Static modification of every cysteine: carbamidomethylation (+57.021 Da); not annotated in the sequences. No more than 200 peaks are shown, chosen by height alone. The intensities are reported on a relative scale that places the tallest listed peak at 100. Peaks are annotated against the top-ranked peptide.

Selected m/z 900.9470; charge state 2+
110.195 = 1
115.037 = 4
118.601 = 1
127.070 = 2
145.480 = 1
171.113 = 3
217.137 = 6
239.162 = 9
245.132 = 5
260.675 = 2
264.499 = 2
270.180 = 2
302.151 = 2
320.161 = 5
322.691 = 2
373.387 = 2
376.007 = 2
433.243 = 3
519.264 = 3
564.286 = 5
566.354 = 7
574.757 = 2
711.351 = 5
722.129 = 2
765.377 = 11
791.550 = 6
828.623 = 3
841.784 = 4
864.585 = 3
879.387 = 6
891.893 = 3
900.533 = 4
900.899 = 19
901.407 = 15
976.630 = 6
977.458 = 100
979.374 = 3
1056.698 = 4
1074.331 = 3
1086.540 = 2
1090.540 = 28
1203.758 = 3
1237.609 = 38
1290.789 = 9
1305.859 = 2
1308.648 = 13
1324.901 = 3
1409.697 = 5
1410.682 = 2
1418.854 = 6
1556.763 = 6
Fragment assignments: 433.243 y3, 765.377 y7, 977.458 y9, 1090.540 y10, 1237.609 y11, 1308.648 y12, 1409.697 y13, 1556.763 y14, 245.132 b2, 564.286 b5, 711.351 b6, 217.137 a2, 302.151 internal FTA-H2O, 320.161 internal FTA
Match: LMFTAFLPDSTGSFTR[+10.0083]
Estimated confidence: 99%
PTMs: a heavy SILAC label on R16; Chemical formula: C76[13C]6H123N15[15N]4O24S; Calculated monoisotopic mass: 1799.8792 Da; Intensity explained: 60%; Bond coverage: 8 of 15; From protein: Nuclear factor NF-kappa-B p105 subunit (NFKB1, P19838); Organism: Homo sapiens; Observed mass: 1799.879 Da; Residues the ladder does not order: L1-M2, P8-D9, S10-S13, F14-R16

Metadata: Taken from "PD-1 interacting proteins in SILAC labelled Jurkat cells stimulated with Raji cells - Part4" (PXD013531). Organism(s): Homo sapiens. Conditions of this sample: strain: Jurkat T cells with heavy-labelled Raji B cells; material: PD-1-OST affinity-purified complexes from cell lysate; extract: Strep-Tactin affinity purification. The protease used was trypsin. The data come from Orbitrap Fusion Lumos. Processing: isotope clusters collapsed and converted to charge 1; other peaks left as measured.